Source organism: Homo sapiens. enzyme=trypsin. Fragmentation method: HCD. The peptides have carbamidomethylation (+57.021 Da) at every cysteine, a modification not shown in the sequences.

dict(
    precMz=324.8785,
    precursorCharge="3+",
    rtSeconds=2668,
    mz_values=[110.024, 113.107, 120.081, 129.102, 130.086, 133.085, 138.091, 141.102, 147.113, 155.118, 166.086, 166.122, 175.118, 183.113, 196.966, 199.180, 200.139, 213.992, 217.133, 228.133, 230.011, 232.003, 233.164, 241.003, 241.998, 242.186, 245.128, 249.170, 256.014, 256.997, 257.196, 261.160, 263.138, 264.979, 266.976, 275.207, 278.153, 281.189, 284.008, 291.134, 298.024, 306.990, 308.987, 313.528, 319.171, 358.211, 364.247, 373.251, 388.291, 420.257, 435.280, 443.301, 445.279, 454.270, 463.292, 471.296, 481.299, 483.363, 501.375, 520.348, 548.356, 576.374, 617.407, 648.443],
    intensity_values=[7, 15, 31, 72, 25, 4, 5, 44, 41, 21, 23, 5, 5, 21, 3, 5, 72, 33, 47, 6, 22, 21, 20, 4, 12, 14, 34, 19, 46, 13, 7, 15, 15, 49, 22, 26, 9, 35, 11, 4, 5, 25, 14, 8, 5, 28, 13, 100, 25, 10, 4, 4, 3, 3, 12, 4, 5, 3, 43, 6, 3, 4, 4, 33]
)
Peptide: NLPFLIKK
Confidence: confident, 99%
Chemical formula: C48H81N11O10
Monoisotopic mass: 971.6168 Da
Mass error: -3.2 ppm
Cleavages seen: 6 of 7
Protein match: Protein PAT1 homolog 1 (PATL1, Q86TB9)
Species: Homo sapiens
Stretches of unproven order: N1-L2
Assignments: 120.08: immonium F | 129.10: y1-H2O | 130.09: y1-NH3 | 147.11: y1 | 200.14: a2 | 228.13: b2 | 249.17: y6(3+) | 257.20: y2-H2O | 275.21: y2 | 358.21: LPF internal | 373.25: y6(2+) | 388.29: y3 | 471.30: LPFL internal | 483.36: y4-H2O | 501.38: y4 | 648.44: y5